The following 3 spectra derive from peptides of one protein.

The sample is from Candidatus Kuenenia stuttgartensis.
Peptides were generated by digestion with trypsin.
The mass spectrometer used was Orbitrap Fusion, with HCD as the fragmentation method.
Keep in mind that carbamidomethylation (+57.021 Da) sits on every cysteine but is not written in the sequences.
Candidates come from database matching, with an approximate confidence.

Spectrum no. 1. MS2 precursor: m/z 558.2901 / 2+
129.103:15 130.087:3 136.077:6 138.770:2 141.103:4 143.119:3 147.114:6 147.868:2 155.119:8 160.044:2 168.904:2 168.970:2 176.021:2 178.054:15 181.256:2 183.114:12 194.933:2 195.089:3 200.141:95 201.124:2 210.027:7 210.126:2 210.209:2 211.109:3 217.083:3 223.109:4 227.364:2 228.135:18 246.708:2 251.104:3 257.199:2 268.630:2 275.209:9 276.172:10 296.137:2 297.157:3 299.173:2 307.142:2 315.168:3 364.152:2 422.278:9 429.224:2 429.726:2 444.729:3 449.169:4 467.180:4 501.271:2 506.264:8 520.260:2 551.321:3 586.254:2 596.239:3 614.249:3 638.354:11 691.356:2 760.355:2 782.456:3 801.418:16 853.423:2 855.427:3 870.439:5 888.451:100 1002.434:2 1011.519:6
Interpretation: NISYSEFKK
Estimated confidence: near certain
Peak assignments: {"129.10": "y(1)-H2O", "130.09": "y(1)-NH3", "136.08": "immonium Y", "147.11": "y(1)", "183.11": "internal IS-H2O", "200.14": "a(2)", "201.12": "internal IS", "210.13": "b(2)-H2O", "211.11": "b(2)-NH3", "217.08": "internal SE", "223.11": "internal SY-CO", "228.14": "b(2)", "251.10": "internal SY", "257.20": "y(2)-H2O", "275.21": "y(2)", "276.17": "internal FK", "297.16": "b(3)-H2O", "315.17": "b(3)", "364.15": "internal SEF", "422.28": "y(3)", "444.73": "y(7)(2+)", "467.18": "internal SYSE", "501.27": "y(8)(2+)", "551.32": "y(4)", "638.35": "y(5)", "801.42": "y(6)", "870.44": "y(7)-H2O", "888.45": "y(7)"}

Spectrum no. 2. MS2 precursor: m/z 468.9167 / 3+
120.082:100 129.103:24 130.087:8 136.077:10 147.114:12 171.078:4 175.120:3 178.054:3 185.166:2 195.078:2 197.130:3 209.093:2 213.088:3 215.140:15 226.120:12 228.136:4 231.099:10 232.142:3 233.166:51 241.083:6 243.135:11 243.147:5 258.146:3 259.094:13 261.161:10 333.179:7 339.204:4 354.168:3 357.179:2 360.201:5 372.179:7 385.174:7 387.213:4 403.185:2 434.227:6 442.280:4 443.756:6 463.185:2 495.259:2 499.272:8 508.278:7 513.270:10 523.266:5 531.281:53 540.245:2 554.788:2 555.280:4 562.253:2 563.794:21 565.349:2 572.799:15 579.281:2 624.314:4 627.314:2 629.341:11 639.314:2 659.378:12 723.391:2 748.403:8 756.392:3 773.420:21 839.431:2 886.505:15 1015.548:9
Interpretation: FLEELNKPTGEK
Estimated confidence: near certain
Peak assignments: {"120.08": "immonium F", "129.10": "y(1)-H2O", "130.09": "y(1)-NH3", "147.11": "y(1)", "215.14": "internal LE-CO", "228.14": "internal LN", "231.10": "internal EE-CO", "233.17": "a(2)", "241.08": "internal EE-H2O", "243.14": "internal LE", "243.15": "internal NK", "258.15": "y(2)-H2O", "259.09": "internal EE", "261.16": "b(2)", "333.18": "y(3)", "354.17": "internal LEE-H2O", "357.18": "internal ELN", "372.18": "internal LEE", "385.17": "internal PTGE", "387.21": "y(7)(2+)", "434.23": "y(4)", "443.76": "y(8)(2+)", "499.27": "y(9)-H2O(2+)", "508.28": "y(9)(2+)", "513.27": "y(5)-H2O", "531.28": "y(5)", "563.79": "y(10)-H2O(2+)", "572.80": "y(10)(2+)", "629.34": "y(11)(2+)", "659.38": "y(6)", "756.39": "y(7)-NH3", "773.42": "y(7)", "886.51": "y(8)", "1015.55": "y(9)"}

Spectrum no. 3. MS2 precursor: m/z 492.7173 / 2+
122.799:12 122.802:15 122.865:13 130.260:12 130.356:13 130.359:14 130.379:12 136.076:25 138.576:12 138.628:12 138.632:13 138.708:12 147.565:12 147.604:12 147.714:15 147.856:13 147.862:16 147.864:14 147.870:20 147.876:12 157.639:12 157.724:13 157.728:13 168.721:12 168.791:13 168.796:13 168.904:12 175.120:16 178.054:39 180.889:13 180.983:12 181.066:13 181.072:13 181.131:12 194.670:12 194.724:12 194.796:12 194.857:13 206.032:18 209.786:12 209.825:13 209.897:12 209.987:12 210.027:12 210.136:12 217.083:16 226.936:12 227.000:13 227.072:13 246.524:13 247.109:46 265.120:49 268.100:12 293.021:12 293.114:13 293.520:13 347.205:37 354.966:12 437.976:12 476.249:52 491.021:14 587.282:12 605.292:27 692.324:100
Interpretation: EYSEETAR
Estimated confidence: near certain
Peak assignments: {"136.08": "immonium Y", "175.12": "y(1)", "265.12": "a(2)", "293.11": "b(2)", "347.21": "y(3)", "476.25": "y(4)", "587.28": "y(5)-H2O", "605.29": "y(5)", "692.32": "y(6)"}

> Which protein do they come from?
ATP-dependent zinc metalloprotease FtsH (ftsH, Q1PZ31, Kuenenia stuttgartiensis).

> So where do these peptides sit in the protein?
NISYSEFKK (42-50), EYSEETAR (547-554), FLEELNKPTGEK (603-614).

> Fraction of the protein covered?
That is 29 of 620 residues, so 5%.